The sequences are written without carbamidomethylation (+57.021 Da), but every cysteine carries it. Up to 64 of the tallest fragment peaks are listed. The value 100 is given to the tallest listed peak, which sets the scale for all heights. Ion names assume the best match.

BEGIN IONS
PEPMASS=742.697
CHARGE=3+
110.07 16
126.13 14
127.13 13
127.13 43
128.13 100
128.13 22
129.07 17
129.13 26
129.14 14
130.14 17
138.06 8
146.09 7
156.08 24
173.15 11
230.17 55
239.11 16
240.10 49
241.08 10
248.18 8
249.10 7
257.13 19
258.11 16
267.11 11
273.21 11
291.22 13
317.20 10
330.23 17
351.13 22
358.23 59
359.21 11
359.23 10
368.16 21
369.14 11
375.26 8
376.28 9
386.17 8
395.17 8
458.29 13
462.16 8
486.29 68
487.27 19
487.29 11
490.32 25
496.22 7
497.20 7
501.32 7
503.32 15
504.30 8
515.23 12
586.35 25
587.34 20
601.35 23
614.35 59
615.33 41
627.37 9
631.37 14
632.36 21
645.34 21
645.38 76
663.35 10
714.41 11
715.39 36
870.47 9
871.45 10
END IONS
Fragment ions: -
Possible identities: no reliable match
Neutral mass: 2225.069 Da

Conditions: Biological source: Mus musculus. Recorded for this sample: strain: C57BL/6J; material: pancreatic islets. Fragment m/z values are accurate only to about 0.5.